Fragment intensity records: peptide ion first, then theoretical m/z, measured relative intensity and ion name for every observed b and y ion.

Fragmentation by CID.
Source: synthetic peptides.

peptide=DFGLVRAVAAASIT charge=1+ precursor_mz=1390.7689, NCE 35
688.378 2 b6
759.415 1 b7
929.520 2 b9
958.568 1 y10
1000.557 2 b10
1071.595 3 b11
1128.674 7 y12
1158.627 5 b12
1271.711 13 b13
1275.742 100 y13

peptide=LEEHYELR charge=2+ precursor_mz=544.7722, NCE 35
175.119 8 y1
243.134 26 b2
288.203 89 y2
359.188 49 y5^2+
372.177 6 b3
417.246 30 y3
423.709 71 y6^2+
488.230 36 y7^2+
509.235 26 b4
580.309 100 y4
672.299 18 b5
717.368 71 y5
801.341 79 b6
846.410 86 y6
914.425 10 b7
975.453 8 y7

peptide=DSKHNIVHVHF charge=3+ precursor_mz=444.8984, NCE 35
166.086 32 y1
201.610 3 y3^2+
203.066 6 b2
234.614 3 b4^2+
270.140 18 y4^2+
291.635 24 b5^2+
303.145 41 y2
319.674 21 y5^2+
331.161 9 b3
348.177 65 b6^2+
376.216 9 y6^2+
402.214 24 y3
433.238 62 y7^2+
466.241 21 b8^2+
468.220 9 b4
501.767 68 y8^2+
515.775 24 b9^2+
539.273 97 y4
565.815 21 y9^2+
582.263 18 b5
584.305 82 b10^2+
609.331 9 y10^2+
638.341 100 y5
695.347 12 b6
751.425 6 y6
794.416 6 b7
865.468 3 y7
1030.543 3 b9

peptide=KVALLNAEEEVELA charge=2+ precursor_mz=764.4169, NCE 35
299.208 2 b3
332.182 2 y3
412.292 7 b4
431.250 2 y4
525.376 12 b5
549.295 3 b10^2+
560.293 2 y5
598.830 9 b11^2+
639.419 4 b6
663.351 66 b12^2+
689.335 4 y6
710.456 24 b7
719.893 100 b13^2+
818.378 2 y7
839.499 5 b8
889.415 2 y8
968.541 5 b9
1003.458 4 y9
1097.584 8 b10
1116.542 3 y10
1196.652 18 b11
1229.626 2 y11
1325.695 24 b12

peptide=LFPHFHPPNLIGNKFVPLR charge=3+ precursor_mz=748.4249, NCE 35
385.256 9 y3
465.780 5 y8^2+
484.324 9 y4
495.271 9 b4
522.322 9 y9^2+
578.864 5 y10^2+
600.819 18 b10^2+
631.393 36 y5
635.885 14 y11^2+
642.340 23 b5
657.361 23 b11^2+
684.411 55 y12^2+
685.872 18 b12^2+
732.938 95 y13^2+
759.488 100 y6
779.399 23 b6
801.467 73 y14^2+
806.941 18 b14^2+
873.531 9 y7
875.002 86 y15^2+
876.452 18 b7
880.475 14 b15^2+
930.009 9 b16^2+
930.552 23 y8
943.531 27 y16^2+
978.536 9 b17^2+
992.057 95 y17^2+
1035.078 9 b18^2+
1043.636 9 y9
1065.592 5 y18^2+
1367.816 5 y12
1464.869 5 y13

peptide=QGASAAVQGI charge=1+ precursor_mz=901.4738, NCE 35
317.182 10 y3
415.194 10 b5
416.250 15 y4
486.231 18 b6
487.287 23 y5
558.325 13 y6
585.299 52 b7
645.357 29 y7
713.358 100 b8
716.394 15 y8
770.379 55 b9
773.415 3 y9

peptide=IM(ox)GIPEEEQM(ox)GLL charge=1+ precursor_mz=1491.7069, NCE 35
577.301 3 y5
706.344 1 y6
786.370 3 b7
835.387 3 y7
915.413 4 b8
1043.471 16 b9
1061.482 100 y9
1174.566 2 y10
1190.507 12 b10
1231.588 19 y11
1247.528 8 b11
1360.612 48 b12
1378.623 2 y12